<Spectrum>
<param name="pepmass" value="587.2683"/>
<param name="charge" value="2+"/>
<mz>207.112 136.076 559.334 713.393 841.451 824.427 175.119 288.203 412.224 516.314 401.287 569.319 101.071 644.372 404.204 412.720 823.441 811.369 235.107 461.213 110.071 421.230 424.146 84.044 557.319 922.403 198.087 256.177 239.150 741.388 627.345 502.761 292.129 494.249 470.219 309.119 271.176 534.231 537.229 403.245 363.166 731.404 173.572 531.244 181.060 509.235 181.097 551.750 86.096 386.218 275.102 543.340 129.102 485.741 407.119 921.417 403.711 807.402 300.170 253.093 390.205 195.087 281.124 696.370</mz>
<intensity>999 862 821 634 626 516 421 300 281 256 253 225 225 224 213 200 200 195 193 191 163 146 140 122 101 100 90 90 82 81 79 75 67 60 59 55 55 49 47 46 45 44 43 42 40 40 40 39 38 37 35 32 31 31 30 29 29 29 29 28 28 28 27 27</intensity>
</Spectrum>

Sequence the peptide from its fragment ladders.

For the precursor at m/z 587.2683 in charge state 2+, the neutral mass is 1172.522 Da.

The y series goes from the C-terminus, and its starting value is water plus a proton (19.018):
y1 175.119: +156.101 = R
y2 288.203: +113.084 = L/I
y3 401.287: +113.084 = L/I
y4 516.314: +115.027 = D
y5 644.372: +128.058 = Q
y6 811.369: +166.997 = S(+79.97)
Step from the last y ion to MH+: 362.16 = unidentified residues

The b ladder begins at 1.007 (a proton) and is read from the N-terminus:
b2 235.107: +234.100 = a gap (could be A + Y, or F + S, or H + P, in either order)
b3 363.166: +128.059 = Q

Reading, N- to C-terminus: {234.100}QS(+79.97)QDLLR (unresolved stretches are given as masses). Each L may be isoleucine.

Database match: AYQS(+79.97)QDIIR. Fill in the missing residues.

234.100 = AY (calculated 234.100)
Calculated mass 1172.523 Da; observed 1172.522 Da.

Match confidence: near certain, 99%
Peak assignments: [(84.044, "immonium Q-NH3"), (86.096, "immonium L/I"), (101.071, "immonium Q"), (136.076, "immonium Y"), (175.119, "y1"), (207.112, "a2"), (235.107, "b2"), (271.176, "y2-NH3"), (288.203, "y2"), (292.129, "int. YQ"), (363.166, "b3"), (401.287, "y3"), (421.230, "y7-H3PO4^2"), (461.213, "y7-H2O^2"), (470.219, "y7^2"), (502.761, "y8-H3PO4^2"), (516.314, "y4"), (551.750, "y8^2"), (627.345, "y5-NH3"), (644.372, "y5"), (713.393, "y6-H3PO4"), (811.369, "y6"), (841.451, "y7-H3PO4"), (921.417, "y7-H2O"), (922.403, "y7-NH3")]